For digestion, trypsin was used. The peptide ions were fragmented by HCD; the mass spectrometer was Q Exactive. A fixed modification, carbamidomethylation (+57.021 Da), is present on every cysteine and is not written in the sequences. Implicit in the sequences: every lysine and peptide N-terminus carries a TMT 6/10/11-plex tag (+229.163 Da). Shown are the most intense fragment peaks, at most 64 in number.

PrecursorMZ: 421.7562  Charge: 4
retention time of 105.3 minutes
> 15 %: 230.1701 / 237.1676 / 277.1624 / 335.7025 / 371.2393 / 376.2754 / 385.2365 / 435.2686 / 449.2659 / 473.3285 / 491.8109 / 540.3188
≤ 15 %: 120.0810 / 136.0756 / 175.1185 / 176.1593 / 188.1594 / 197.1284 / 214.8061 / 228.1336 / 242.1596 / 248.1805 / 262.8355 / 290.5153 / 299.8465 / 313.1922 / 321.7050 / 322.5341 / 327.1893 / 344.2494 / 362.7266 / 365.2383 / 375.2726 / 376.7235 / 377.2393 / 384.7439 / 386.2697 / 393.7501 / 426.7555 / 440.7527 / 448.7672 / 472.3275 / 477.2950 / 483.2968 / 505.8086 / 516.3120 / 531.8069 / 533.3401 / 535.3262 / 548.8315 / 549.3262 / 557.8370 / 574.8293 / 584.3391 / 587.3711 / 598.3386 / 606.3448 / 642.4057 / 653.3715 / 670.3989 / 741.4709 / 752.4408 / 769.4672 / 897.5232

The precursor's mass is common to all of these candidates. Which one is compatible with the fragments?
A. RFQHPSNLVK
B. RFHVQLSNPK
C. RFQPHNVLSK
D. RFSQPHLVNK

Candidate B. b and y ions that find a matching peak: 3 for A, 16 for B, 3 for C and 3 for D.

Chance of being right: 0.99
Explained peaks:
120.0810 immonium F
228.1336 int(VQ)
230.1701 whole tag
237.1676 y2^2
299.8465 b5^3
327.1893 b3-NH3^2
335.7025 b3^2
376.2754 y1
376.7235 b4-NH3^2
385.2365 b4^2
386.2697 b1
440.7527 b5-NH3^2
449.2659 b5^2
473.3285 y2
505.8086 b6^2
516.3120 b2-NH3
533.3401 b2
540.3188 b7-H2O^2
549.3262 b7^2
587.3711 y3
606.3448 b8^2
642.4057 a3
653.3715 b3-NH3
670.3989 b3
741.4709 a4
752.4408 b4-NH3
769.4672 b4
897.5232 b5